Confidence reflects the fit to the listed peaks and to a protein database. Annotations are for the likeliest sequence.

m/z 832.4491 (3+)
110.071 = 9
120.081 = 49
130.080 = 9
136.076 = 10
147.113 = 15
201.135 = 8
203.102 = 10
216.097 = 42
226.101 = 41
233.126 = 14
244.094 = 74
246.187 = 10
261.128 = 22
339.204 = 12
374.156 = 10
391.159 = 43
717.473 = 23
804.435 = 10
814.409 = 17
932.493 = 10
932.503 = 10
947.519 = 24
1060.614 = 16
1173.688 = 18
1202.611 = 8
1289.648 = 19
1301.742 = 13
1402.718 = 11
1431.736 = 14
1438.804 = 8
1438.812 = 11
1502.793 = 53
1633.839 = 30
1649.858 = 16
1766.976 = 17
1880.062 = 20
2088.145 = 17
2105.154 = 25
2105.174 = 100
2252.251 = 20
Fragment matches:
  110.07 Imm-H
  120.08 Imm-F
  147.11 y1
  216.10 a2
  244.09 b2
  339.20 int. PQL
  391.16 b3
  947.52 y9
  1060.61 y10
  1173.69 y11
  1301.74 y12
  1438.81 y13
  1766.98 y16
  1880.06 y17
  2088.15 y19-NH3
  2105.17 y19
  2252.25 y20
Top hit: NEFPQLTVQHQLIDSAAMILVK (fairly high)
Mods: none | Molecular formula: C112H183N29O33S | Calculated mass: 2494.3254 Da | Observed mass: 2494.325 Da | Stretches of unproven order: N1-E2, P4-Q5, T7-Q9, D14-V21

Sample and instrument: The protease here was trypsin.